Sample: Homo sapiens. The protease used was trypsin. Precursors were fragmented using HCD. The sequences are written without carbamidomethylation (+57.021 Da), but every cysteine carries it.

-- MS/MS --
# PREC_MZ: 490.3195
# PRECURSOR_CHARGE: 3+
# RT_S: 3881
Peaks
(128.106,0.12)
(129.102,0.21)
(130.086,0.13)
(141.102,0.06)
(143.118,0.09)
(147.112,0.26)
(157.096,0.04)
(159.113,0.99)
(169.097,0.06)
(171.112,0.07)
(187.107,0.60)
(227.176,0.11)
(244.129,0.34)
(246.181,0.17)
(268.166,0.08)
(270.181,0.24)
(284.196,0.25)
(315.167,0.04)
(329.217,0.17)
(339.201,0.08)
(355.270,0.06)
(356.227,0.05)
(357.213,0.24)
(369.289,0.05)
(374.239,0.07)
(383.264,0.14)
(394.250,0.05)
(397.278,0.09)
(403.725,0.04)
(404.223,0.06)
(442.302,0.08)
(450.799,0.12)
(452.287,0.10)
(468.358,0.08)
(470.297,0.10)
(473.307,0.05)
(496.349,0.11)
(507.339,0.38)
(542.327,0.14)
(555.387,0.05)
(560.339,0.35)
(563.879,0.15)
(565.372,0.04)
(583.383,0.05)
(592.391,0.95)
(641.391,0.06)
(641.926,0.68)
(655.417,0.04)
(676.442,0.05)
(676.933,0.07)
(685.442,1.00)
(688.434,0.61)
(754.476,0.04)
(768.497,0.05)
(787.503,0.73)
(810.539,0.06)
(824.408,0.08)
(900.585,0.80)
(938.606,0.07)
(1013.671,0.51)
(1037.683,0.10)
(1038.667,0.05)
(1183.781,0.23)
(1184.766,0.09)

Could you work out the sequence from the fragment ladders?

The uncharged mass of the precursor at m/z 490.3195 (3+) is 1467.937 Da.

From the C-terminus, the y series, with water plus one proton (19.018) as its origin:
y1 147.112: +128.094 = K
y2 246.181: +99.069 = V
y3 374.239: +128.058 = Q
y4 473.307: +99.068 = V
y5 560.339: +87.032 = S
y6 688.434: +128.095 = K
y7 787.503: +99.069 = V
y8 900.585: +113.082 = L/I
y9 1013.671: +113.086 = L/I
y11 1183.781: +170.110 = a gap consistent with A + V, or G + L/I
Final y -> MH+: 285.16 = a gap consistent with E + R, or V + W

So far the sequence reads <285.16><170.110>LLVKSVQVK, with masses in place of the unread parts. Each L may be isoleucine.

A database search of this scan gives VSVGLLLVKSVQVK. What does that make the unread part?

VSV accounts for the 285.16 gap (calc. 285.169).
GL accounts for the 170.110 gap (calc. 170.106).
Whole peptide: calculated 1467.939 Da, measured 1467.937.

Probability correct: 0.99
Assigned peaks:
129.102  y1-H2O
130.086  y1-NH3
143.118  int(GL-CO)
147.112  y1
157.096  int(VG)
159.113  a2
169.097  b2-H2O
171.112  int(GL)
187.107  b2
227.176  int(LL)
244.129  int(SVG)
246.181  y2
268.166  b3-H2O
270.181  int(VGL)
284.196  int(GLL)
315.167  int(SVQ)
356.227  y3-H2O
357.213  y3-NH3
374.239  y3
383.264  int(VGLL)
394.250  y7(2+)
397.278  int(GLLL)
450.799  y8(2+)
473.307  y4
507.339  y9(2+)
542.327  y5-H2O
560.339  y5
563.879  y10(2+)
583.383  y11-H2O(2+)
592.391  y11(2+)
641.926  y12(2+)
676.442  y13-H2O(2+)
676.933  y13-NH3(2+)
685.442  y13(2+)
688.434  y6
787.503  y7
900.585  y8
1013.671  y9
1183.781  y11